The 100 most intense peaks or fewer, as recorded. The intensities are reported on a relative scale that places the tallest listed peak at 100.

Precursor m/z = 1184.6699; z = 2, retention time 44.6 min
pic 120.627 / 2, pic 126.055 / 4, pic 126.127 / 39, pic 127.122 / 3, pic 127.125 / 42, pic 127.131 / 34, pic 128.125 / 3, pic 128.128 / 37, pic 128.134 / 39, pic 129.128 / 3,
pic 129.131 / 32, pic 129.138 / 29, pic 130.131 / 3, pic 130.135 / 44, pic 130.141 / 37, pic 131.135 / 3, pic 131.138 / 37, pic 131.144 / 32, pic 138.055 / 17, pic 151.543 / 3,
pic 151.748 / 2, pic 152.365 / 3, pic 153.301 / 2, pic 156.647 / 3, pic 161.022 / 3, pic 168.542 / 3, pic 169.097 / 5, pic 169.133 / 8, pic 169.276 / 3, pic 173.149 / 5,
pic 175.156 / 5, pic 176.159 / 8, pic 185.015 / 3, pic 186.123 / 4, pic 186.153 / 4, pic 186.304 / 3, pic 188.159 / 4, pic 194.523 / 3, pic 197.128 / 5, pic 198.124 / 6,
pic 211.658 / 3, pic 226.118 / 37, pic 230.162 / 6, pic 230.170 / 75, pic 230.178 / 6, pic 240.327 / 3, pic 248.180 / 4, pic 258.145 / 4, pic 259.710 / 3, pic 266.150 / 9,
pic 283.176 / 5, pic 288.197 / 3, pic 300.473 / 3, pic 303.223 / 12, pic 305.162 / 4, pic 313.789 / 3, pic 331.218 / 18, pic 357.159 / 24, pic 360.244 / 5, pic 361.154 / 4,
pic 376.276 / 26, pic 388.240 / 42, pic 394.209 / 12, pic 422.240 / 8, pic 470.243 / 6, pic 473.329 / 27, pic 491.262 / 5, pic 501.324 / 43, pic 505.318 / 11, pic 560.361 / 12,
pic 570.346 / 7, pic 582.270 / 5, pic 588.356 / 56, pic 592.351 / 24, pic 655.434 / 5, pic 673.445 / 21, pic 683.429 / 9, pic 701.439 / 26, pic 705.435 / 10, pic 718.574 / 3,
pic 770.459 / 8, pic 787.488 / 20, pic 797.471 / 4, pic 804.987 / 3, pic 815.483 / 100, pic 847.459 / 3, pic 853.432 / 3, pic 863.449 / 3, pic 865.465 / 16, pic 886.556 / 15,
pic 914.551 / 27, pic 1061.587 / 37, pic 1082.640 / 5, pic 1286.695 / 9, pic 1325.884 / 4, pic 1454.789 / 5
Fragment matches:
- y1, 376.276
- y2, 505.318
- y3, 592.351
- y4, 705.435
- y5, 865.465
- y7, 1061.587
- y9, 1286.695
- y11, 1454.789
- b1, 331.218
- b2, 388.240
- b3, 501.324
- b4, 588.356
- b5, 701.439
- b6, 815.483
- b7, 914.551
- b9, 1082.640
- y5-H2O, 847.459
- b4-H2O, 570.346
- b5-H2O, 683.429
- b6-H2O, 797.471
- a1, 303.223
- a2, 360.244
- a3, 473.329
- a4, 560.361
- a5, 673.445
- a6, 787.488
- a7, 886.556
- int(PA), 169.097
- int(VP-CO), 169.133
- int(VP), 197.128
- int(PQ-CO), 198.124
- int(PQ), 226.118
- int(GIS), 258.145
- int(PAP), 266.150
- int(PVC(+57.02)), 357.159
- int(C(+57.02)IS), 361.154
- int(PAPQ), 394.209
- int(PQPV), 422.240
- int(PVC(+57.02)I), 470.243
- int(PAPQP), 491.262
- int(PQPVC(+57.02)), 582.270
- intact tag, 230.170
- reporter ion, 126.127
- reporter ion, 127.122
- reporter ion, 127.125
- reporter ion, 127.131
- reporter ion, 128.125
- reporter ion, 128.128
- reporter ion, 128.134
- reporter ion, 129.128
- reporter ion, 129.131
- reporter ion, 129.138
- reporter ion, 130.131
- reporter ion, 130.135
- reporter ion, 130.141
- reporter ion, 131.135
- reporter ion, 131.138
- reporter ion, 131.144
Plausible peptides:
#1 (+229.16)-TGISLNVPAPQPVC(+57.02)ISEK(+229.16) | very strong
Modified residues: a TMT 6/10/11-plex tag on the N-terminus, carbamidomethylation on C14 and a TMT 6/10/11-plex tag on K18 | Formula: C99[13C]8H180N24[15N]2O31S | Calculated monoisotopic mass: 2367.3238 Da | Protein's organism: Rattus norvegicus

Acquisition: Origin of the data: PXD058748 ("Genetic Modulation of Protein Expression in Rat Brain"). The sample originates from Rattus norvegicus. Protein cleavage by trypsin. Mass spectrometer: Orbitrap Fusion. Fragmentation method: HCD.